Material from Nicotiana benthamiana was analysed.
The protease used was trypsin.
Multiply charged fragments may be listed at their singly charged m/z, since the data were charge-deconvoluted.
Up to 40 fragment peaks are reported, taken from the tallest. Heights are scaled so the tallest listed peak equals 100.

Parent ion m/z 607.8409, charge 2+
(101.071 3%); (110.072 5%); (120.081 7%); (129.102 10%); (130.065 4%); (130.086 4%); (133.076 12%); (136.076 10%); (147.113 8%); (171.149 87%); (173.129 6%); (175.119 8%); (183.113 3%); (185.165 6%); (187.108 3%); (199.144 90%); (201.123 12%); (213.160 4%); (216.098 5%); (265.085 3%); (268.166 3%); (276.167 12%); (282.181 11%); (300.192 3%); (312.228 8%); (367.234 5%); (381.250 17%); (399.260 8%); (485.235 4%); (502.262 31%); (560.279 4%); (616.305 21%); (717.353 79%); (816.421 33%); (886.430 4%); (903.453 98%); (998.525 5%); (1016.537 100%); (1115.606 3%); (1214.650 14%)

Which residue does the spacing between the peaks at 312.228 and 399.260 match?
They sit 87.032 apart, and that matches serine (S) (residue mass 87.032).

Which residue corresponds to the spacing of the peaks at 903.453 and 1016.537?
A difference of 113.084 is observed; it matches leucine or isoleucine (L/I), residue mass 113.084.

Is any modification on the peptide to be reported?
No, none.

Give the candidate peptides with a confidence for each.
  VVLSVTNPETR (prob. 99%)

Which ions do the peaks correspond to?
{"a2": 171.15, "int. LS-CO": 173.13, "y1": 175.12, "int. LS-H2O": 183.11, "int. VL-CO": 185.17, "int. SV": 187.11, "b2": 199.14, "int. LS": 201.12, "int. VL": 213.16, "int. TN": 216.10, "y2": 276.17, "int. VLS-H2O": 282.18, "int. VLS": 300.19, "b3": 312.23, "b4-H2O": 381.25, "b4": 399.26, "y4-NH3": 485.24, "y4": 502.26, "y5": 616.31, "y6": 717.35, "y7": 816.42, "y8-NH3": 886.43, "y8": 903.45, "y9-H2O": 998.53, "y9": 1016.54, "y10": 1115.61}

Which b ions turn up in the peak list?
b2, b3 and b4.

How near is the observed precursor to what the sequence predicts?
theoretical_mz=607.8406; error=+0.5 ppm.

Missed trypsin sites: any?
The peptide contains none.

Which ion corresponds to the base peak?
The peak at m/z 1016.537 is y9: the last 9 residues (LSVTNPETR), charge 1+.